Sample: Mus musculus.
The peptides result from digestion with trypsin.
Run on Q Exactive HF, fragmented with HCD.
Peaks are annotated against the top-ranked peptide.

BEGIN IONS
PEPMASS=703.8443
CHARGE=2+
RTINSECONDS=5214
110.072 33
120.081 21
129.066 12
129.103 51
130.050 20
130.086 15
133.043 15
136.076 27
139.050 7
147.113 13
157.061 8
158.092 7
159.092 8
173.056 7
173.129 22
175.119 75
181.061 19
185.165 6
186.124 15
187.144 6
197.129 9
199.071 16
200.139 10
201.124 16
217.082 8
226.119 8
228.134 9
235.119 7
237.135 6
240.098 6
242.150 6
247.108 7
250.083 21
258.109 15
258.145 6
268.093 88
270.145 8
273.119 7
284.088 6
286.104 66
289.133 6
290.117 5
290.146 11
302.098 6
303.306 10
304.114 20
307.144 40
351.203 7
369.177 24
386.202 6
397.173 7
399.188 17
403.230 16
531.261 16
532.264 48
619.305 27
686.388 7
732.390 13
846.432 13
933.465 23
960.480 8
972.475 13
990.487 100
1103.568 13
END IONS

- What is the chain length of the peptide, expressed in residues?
  13 residues.

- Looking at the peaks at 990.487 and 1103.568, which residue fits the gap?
  With a residue mass of 113.084, leucine or isoleucine (L/I) matches the gap of 113.081.

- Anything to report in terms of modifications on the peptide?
  Yes. Reportable: acetylation on the N-terminus.

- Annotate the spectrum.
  [(130.050, "b1"), (158.092, "y1-NH3"), (173.129, "SL-CO internal"), (175.119, "y1"), (199.071, "b2-H2O"), (200.139, "NL-CO internal"), (201.124, "SL internal"), (217.082, "b2"), (228.134, "NL internal"), (258.145, "SLG internal"), (273.119, "y2-NH3"), (286.104, "b3-H2O"), (290.146, "y2"), (304.114, "b3"), (386.202, "y3-NH3"), (399.188, "b4-H2O"), (403.230, "y3"), (619.305, "y5"), (732.390, "y6"), (846.432, "y7"), (933.465, "y8"), (972.475, "y9-H2O"), (990.487, "y9"), (1103.568, "y10")]

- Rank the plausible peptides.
  [Acetyl]-SSSLGSNLSELDR
Certainty: almost certain, 99%

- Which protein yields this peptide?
  Paxillin (Pxn, Q8VI36), residues 135 to 147.

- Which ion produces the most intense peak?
  The m/z 990.487 peak is y9, meaning the last 9 residues (GSNLSELDR), charge 1+.

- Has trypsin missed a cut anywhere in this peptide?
  No site was missed.

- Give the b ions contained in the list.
  b1, b2 and b3.